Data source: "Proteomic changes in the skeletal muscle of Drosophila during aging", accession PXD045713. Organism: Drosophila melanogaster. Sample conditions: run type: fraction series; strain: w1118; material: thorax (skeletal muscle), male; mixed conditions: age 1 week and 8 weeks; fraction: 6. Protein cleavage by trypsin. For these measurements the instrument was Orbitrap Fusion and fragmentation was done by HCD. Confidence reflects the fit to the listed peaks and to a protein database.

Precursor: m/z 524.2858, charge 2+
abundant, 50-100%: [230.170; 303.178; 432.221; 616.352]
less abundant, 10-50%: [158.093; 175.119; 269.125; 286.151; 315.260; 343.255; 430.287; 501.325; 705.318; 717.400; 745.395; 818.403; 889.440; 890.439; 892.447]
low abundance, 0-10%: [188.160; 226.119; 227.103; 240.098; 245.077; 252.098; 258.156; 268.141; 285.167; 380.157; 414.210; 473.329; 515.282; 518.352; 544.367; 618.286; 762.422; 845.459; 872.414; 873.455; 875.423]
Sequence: [TMT6plex]-LSADEQR
Certainty: near certain, 99%
PTMs: a TMT 6/10/11-plex tag on the N-terminus
Molecular formula: C40[13C]4H75N12[15N]O16
Calculated monoisotopic mass: 1046.5559 Da
Intensity explained: 78%
Cleavages seen: 6 of 6
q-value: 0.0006
Source protein: Uncharacterized protein (Dmel\CG15386, Q9VQ88)
Position in protein: 46-52
Precursor neutral mass: 1046.557 Da
Fragment matches: 175.119 y1 | 303.178 y2 | 432.221 y3 | 618.286 y5 | 705.318 y6 | 343.255 b1 | 430.287 b2 | 501.325 b3 | 616.352 b4 | 745.395 b5 | 873.455 b6 | 158.093 y1-NH3 | 285.167 y2-H2O | 286.151 y2-NH3 | 414.210 y3-H2O | 315.260 a1 | 473.329 a3 | 717.400 a5 | 845.459 a6 | 515.282 precursor-H2O++ | 245.077 DE internal | 230.170 whole tag